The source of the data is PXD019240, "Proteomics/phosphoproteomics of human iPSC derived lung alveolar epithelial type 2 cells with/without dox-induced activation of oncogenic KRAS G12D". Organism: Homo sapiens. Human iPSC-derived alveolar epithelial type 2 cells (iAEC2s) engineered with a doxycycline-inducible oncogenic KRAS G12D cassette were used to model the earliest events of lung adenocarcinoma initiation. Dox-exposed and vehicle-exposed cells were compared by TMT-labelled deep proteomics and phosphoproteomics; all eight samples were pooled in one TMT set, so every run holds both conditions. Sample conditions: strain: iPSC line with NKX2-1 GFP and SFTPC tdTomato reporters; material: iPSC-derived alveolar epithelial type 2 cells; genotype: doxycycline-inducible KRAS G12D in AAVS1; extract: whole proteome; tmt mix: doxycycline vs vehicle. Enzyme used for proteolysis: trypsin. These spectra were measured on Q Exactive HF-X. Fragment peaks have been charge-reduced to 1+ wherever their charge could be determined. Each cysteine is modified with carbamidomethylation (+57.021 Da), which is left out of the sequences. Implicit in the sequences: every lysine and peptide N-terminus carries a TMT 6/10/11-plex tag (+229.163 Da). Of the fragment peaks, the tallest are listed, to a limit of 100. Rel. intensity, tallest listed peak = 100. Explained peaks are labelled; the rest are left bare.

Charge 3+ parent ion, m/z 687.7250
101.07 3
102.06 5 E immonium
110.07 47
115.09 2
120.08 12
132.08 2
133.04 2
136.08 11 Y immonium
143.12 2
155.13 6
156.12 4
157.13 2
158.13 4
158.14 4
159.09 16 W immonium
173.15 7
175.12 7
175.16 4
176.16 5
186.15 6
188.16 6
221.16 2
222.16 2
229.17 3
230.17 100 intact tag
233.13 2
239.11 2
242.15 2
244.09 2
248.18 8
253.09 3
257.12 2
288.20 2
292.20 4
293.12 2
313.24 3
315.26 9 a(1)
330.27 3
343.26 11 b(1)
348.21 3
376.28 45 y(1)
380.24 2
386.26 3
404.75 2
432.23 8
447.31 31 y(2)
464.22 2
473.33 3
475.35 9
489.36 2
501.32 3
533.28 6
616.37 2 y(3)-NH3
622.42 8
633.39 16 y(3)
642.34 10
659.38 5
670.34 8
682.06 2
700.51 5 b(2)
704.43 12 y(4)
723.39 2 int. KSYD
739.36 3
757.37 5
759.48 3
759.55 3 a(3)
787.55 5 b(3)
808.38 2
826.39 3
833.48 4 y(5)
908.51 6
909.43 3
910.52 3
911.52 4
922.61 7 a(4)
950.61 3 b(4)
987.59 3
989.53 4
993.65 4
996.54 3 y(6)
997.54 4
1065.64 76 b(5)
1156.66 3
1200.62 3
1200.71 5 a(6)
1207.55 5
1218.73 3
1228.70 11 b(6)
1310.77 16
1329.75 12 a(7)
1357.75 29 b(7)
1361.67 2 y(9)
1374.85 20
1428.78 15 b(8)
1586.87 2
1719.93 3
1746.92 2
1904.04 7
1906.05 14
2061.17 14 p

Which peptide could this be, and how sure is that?
IKSYDYEAWAK (confident)